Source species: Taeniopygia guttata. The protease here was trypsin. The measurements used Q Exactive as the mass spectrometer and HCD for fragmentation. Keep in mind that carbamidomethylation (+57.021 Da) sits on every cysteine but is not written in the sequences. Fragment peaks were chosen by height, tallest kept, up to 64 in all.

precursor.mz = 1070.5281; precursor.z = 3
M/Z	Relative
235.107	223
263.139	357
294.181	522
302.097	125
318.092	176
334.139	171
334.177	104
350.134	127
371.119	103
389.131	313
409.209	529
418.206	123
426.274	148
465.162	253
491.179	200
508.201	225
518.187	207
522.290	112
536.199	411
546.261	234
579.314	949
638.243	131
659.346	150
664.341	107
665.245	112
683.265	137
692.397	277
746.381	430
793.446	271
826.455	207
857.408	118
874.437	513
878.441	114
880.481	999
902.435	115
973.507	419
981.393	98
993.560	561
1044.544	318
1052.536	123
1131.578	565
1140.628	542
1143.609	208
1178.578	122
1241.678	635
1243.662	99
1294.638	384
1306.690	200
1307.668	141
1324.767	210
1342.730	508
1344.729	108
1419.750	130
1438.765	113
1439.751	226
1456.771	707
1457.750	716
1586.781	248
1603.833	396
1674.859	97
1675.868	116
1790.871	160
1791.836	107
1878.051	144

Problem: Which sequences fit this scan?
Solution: KIPSLM[Oxidation]DTQLYLGFEYYSAVQSLQQDR
Chance of being right: 99%
Competing matches: none

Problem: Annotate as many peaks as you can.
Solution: {"internal-GFE": 334.139, "internal-YLG": 334.177, "y3": 418.206, "b4": 426.274, "y4": 546.261, "y5": 659.346, "y6": 746.381, "y7-NH3": 857.408, "y7": 874.437, "y8": 973.507, "y9": 1044.544, "y10": 1131.578, "b10": 1143.609, "y11": 1294.638, "b12": 1419.750}
Likely co-fragmented peptide: FSDDAFNTTFISTIGIDFK/2 at m/z 1070.02, with b2 235.107, y2 294.181, b3 350.134, y3 409.209, b4 465.162, y4 522.290, b5 536.199, y5 579.314, b6 683.265, y6 692.397, y7 793.446, y8 880.481, y9 993.560, y10 1140.628, y11 1241.678, y12 1342.730, y13 1456.771, y14 1603.833